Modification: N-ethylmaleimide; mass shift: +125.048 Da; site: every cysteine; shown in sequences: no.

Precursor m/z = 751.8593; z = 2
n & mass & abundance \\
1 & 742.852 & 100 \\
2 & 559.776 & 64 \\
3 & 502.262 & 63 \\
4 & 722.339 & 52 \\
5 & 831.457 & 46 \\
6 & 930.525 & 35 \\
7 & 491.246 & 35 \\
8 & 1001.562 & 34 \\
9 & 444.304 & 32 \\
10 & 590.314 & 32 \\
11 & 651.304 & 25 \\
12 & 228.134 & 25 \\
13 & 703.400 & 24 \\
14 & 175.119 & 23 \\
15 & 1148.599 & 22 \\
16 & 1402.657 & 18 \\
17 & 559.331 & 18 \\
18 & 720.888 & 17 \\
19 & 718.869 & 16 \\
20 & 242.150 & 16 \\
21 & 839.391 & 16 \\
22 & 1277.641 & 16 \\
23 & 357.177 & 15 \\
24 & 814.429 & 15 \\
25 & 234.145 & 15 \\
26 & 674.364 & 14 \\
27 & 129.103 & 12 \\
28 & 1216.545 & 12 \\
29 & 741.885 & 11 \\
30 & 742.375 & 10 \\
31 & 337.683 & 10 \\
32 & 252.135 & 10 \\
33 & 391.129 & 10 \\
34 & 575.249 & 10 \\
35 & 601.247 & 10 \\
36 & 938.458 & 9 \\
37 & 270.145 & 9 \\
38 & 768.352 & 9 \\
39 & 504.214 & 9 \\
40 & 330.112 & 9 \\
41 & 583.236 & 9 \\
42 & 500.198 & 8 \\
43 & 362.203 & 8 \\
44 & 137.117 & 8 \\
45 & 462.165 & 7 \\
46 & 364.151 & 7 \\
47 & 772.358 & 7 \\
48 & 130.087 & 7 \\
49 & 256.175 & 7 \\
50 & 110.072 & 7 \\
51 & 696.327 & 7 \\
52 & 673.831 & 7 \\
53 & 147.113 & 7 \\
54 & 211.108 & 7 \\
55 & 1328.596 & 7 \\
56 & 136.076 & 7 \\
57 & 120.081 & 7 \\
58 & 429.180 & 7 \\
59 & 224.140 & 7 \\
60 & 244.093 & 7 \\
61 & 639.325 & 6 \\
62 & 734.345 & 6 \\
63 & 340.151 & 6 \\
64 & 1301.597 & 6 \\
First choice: [+42.0106]-NLDDTIDDDRLR
Certainty: 0.80
Observed mass: 1501.704 Da
Interpreted peaks:
  175.12 y1
  242.15 a2
  252.14 b2-H2O
  270.15 b2
  357.18 a3
  444.30 y3
  500.20 b4
  502.26 y8(2+)
  559.33 y4
  559.78 y9(2+)
  583.24 b5-H2O
  601.25 b5
  673.83 y11(2+)
  674.36 y5
  696.33 b6-H2O
  742.85 p-H2O(2+)
  772.36 y6-NH3
  1216.55 y10-NH3
  1328.60 b11

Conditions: The sample was prepared from Drosophila melanogaster. Sample conditions: strain: S2R+; material: cells; silac mix: Hakai knockdown (heavy) vs lacZ control knockdown (light), forward. Digestion was done with trypsin. Measured on Q Exactive Plus (HCD).